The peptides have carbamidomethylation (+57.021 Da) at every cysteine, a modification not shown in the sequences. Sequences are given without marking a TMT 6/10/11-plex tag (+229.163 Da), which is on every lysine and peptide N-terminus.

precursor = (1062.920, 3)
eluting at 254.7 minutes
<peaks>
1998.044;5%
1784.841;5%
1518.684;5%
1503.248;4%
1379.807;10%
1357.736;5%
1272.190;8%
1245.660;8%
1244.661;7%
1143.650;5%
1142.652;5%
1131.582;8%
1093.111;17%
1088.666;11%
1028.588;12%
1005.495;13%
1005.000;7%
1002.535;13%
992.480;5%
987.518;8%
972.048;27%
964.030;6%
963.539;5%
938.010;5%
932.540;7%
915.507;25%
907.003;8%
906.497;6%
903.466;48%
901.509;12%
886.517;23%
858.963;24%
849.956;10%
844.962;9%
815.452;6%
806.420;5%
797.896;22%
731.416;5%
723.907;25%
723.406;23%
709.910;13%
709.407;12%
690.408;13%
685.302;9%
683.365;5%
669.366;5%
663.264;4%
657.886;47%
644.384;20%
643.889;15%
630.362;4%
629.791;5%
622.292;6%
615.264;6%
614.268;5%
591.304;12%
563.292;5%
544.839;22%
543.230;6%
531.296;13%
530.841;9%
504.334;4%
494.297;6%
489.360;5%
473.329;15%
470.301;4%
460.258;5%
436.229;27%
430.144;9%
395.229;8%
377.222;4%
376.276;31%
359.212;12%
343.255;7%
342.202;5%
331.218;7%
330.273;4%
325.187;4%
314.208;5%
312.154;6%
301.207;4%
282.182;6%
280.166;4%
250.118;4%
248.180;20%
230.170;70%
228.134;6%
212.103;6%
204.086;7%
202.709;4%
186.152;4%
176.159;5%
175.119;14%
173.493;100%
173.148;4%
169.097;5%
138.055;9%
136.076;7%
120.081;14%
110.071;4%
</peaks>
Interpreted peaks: 120.081 is F immonium, 169.097 is internal PA, 175.119 is y1, 230.170 is cleaved tag, 282.182 is internal PAL, 314.208 is internal SLL, 331.218 is a1, 342.202 is internal LEV, 359.212 is b1, 436.229 is y3, 460.258 is b2, 531.296 is b3, 544.839 is b6^2, 622.292 is y5, 644.384 is b4, 657.886 is b8^2, 723.406 is b9^2, 723.907 is b9^2 isotope, 731.416 is b5, 806.420 is y7, 815.452 is b11^2, 849.956 is b12-18^2, 858.963 is b12^2, 903.466 is y8, 906.497 is b13-18^2, 907.003 is b13-18^2 isotope, 915.507 is b13^2, 963.539 is b14-17^2, 972.048 is b14^2, 1002.535 is y9, 1028.588 is b15^2, 1088.666 is b6, 1093.111 is b16^2, 1131.582 is y10, 1142.652 is b17^2, 1244.661 is y11, 1245.660 is y11 isotope, 1272.190 is y21^2, 1357.736 is y12
What it could be:
1. ETAISKPEMPSSLLLEVPALADFNR 99%
PTMs: only the fixed ones
Monoisotopic mass: 3185.7412 Da
Share of listed intensity explained: 51%
Backbone bonds with an ion: 19 of 24
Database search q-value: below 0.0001
Neutral mass: 3185.738 Da

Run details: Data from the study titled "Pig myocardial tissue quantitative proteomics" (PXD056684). Origin (species): Sus scrofa domesticus. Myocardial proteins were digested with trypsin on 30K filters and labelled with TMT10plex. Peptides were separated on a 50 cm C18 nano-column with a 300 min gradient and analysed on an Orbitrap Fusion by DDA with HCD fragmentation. Conditions of this sample: strain: Large White; material: myocardial tissue. The protease here was trypsin. Instrument used: Orbitrap Fusion. Fragmentation used: HCD.